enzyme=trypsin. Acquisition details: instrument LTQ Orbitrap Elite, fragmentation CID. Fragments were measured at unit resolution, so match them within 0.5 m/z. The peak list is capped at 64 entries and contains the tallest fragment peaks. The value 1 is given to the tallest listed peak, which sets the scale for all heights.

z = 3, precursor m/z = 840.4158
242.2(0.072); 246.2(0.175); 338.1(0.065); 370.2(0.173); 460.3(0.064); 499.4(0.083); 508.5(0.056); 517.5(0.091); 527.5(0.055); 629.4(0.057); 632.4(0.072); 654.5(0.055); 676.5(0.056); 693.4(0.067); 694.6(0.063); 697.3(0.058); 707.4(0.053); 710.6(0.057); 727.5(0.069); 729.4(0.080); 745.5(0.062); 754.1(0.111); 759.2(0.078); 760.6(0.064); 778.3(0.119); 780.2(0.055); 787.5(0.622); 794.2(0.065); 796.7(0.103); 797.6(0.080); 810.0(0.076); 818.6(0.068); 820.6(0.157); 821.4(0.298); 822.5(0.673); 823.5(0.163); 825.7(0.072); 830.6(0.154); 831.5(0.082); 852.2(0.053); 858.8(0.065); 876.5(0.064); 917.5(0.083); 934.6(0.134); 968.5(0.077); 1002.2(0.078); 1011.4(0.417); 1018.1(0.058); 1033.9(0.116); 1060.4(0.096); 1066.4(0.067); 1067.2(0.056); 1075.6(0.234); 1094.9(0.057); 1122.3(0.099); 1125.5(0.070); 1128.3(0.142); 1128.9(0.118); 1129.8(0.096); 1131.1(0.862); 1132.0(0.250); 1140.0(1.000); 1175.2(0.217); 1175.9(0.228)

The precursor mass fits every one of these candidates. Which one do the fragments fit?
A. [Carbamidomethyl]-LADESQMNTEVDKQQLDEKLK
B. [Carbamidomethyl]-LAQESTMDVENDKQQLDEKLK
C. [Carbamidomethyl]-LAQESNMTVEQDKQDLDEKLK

Best fit: B

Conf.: fairly confident, 85%
Peak annotations:
370.2 → b3
499.4 → b4 or y4-18
517.5 → y4
629.4 → b11-18^2
632.4 → y5
727.5 → y6-18
745.5 → y6
754.1 → b19^3 or y19-18^3
794.2 → y13^2
917.5 → y15^2
1011.4 → y17^2
1075.6 → y18^2
1140.0 → y19^2
1175.2 → y20^2